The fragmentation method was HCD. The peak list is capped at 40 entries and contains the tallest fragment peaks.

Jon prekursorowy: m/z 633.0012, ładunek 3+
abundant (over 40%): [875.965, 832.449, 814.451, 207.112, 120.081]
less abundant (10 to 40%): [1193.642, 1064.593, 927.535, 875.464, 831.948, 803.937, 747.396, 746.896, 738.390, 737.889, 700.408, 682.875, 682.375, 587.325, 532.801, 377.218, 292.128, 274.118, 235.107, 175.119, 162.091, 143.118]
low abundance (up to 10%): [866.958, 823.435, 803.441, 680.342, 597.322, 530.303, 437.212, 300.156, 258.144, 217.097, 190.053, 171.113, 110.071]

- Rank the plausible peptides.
  FSGLEGLEHLNLGGNAIR (0.99)

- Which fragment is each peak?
  110.071 H immonium | 120.081 F immonium | 143.118 int(GL-CO) | 171.113 int(GL) | 175.119 y1 | 207.112 a2 | 217.097 b2-H2O | 235.107 b2 | 258.144 int(SGL) | 274.118 b3-H2O | 292.128 b3 | 300.156 int(GLE) | 437.212 int(GLEH) | 530.303 y5 | 532.801 y10++ | 587.325 y6 | 597.322 y11++ | 682.375 y13++ | 682.875 y13++ 13C | 700.408 y7 | 737.889 y14-H2O++ | 738.390 y14-H2O++ 13C | 746.896 y14++ | 747.396 y14++ 13C | 803.441 y15++ | 803.937 y15++ 13C | 814.451 y8 | 823.435 y16-NH3++ | 831.948 y16++ | 832.449 y16++ 13C | 866.958 y17-NH3++ | 875.464 y17++ | 875.965 y17++ 13C | 927.535 y9 | 1064.593 y10 | 1193.642 y11